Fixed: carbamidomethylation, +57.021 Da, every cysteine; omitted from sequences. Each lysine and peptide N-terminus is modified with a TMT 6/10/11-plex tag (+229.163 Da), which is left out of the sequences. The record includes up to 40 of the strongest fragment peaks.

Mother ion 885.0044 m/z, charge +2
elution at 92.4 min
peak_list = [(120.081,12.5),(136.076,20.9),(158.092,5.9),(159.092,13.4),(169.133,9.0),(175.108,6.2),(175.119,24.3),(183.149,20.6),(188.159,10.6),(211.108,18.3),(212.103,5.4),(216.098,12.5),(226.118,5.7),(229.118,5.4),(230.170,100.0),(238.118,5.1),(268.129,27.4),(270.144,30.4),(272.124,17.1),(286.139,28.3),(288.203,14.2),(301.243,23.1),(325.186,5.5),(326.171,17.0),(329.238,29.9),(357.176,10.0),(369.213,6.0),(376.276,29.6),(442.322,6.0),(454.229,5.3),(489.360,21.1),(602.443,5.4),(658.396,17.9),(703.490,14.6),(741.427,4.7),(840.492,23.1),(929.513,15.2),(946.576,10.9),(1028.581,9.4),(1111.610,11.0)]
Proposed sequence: VLTDVGDVPVQEIR
Confidence: 0.99
Formula: C75[13C]4H134N19[15N]O25
Calculated monoisotopic mass: 1767.9934 Da
Error: +0.5 ppm
Explained intensity: 49%
Backbone bonds with an ion: 7 of 13
Measured neutral mass: 1767.994 Da
Fragment annotation: 158.092 y1-17; 175.119 y1; 230.170 whole tag; 272.124 int. DVG; 288.203 y2; 301.243 a1; 325.186 int. PVQ; 329.238 b1; 357.176 int. VQE; 442.322 b2; 454.229 int. PVQE; 658.396 b4; 741.427 y6; 840.492 y7; 929.513 b7; 1028.581 b8; 1111.610 y10

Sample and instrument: The proteins underwent trypsin digestion. The fragmentation method was HCD, and the measurements were made on Q Exactive.